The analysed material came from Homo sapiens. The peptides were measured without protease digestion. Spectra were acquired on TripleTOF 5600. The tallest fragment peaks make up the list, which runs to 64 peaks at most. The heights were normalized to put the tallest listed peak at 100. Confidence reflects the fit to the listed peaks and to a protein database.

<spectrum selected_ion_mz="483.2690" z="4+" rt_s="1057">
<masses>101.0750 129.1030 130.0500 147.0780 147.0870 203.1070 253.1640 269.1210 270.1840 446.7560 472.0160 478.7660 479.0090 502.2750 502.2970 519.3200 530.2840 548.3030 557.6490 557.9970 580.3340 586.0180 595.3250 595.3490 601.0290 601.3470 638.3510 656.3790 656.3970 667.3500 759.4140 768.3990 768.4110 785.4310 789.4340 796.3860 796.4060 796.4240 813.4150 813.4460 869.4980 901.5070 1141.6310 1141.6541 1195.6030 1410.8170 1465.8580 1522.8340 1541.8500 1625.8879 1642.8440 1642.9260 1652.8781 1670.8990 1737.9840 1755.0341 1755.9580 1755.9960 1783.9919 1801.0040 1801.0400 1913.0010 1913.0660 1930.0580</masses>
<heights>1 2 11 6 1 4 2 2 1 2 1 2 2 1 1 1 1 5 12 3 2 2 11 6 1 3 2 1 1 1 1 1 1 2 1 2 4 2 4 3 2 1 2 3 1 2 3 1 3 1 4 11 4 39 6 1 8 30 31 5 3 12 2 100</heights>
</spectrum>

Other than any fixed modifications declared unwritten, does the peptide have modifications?
Negative.

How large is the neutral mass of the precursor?
Take the m/z, subtract 1.00728, multiply what remains by 4, and you get 1929.047 Da.

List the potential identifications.
* ERLREEVTKLRMELQ, probability 98%

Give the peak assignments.
y1-17 130.0500
y1 147.0780
b2-17 269.1210
prec-18^4 478.7660
prec-17^4 479.0090
b13^3 557.6490
b14^3 595.3250
b5-17 667.3500
a6 785.4310
y6 789.4340
b6-17 796.3860
b6 813.4150
b9 1141.6310
b11 1410.8170
b12 1541.8500
b13-18 1652.8781
b13 1670.8990
a14 1755.9960
b14 1783.9919
y14 1801.0040
prec 1930.0580

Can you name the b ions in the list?
b6, b9, b11, b12, b13 and b14.

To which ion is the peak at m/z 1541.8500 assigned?
At m/z 1541.8500: b12, corresponding to the first 12 residues (ERLREEVTKLRM), charge 1+.

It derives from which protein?
Low affinity immunoglobulin epsilon Fc receptor (FCER2, P06734), residues 139 to 153.

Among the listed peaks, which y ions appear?
y1, y6 and y14.